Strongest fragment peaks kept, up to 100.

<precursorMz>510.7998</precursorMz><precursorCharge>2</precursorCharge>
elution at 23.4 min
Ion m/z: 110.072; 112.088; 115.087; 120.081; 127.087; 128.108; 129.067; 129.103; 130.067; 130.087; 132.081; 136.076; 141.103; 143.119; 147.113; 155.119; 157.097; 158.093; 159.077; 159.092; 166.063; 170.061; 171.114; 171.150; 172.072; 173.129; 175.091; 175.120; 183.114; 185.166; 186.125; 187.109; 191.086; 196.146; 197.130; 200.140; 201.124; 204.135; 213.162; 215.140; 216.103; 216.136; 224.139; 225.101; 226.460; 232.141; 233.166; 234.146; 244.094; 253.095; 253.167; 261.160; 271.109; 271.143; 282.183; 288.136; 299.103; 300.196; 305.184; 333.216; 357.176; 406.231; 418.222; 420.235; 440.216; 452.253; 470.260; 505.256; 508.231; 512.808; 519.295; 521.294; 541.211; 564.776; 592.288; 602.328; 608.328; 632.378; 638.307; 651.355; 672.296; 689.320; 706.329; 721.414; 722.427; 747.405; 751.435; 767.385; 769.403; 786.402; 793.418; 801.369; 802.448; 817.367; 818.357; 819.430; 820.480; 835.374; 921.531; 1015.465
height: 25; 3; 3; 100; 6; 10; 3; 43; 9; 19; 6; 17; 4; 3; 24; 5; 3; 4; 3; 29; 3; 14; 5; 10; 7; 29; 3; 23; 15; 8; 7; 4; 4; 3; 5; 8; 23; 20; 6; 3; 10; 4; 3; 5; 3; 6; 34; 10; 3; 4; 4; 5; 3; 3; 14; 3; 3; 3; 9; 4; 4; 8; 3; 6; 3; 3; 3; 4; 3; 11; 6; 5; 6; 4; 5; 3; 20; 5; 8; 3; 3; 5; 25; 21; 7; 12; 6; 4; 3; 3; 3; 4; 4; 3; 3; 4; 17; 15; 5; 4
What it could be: {"VTVISTSVSK": "99%"}
Elemental formula: C44H81N11O16 | Calculated monoisotopic mass: 1019.5863 Da | Neutral mass: 1019.585 Da
Fragment matches:
- y(1)-18, 129.103
- y(1)-17, 130.087
- y(1), 147.113
- a(2), 173.129
- b(2)-18, 183.114
- b(2), 201.124
- y(2)-18, 216.136
- y(2), 234.146
- b(3)-18, 282.183
- b(3), 300.196
- y(3), 333.216
- y(5), 521.294
- y(6), 608.328
- y(7), 721.414
- y(8), 820.480
- y(9), 921.531
Probably mixed in: WENSSWGR/2 at m/z 511.23, with y(1) 175.120, y(2) 232.141, y(3) 418.222, y(4) 505.256, y(5) 592.288, y(6) 706.329, y(7) 835.374

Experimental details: The digesting enzyme was trypsin. MS/MS fragmentation: HCD.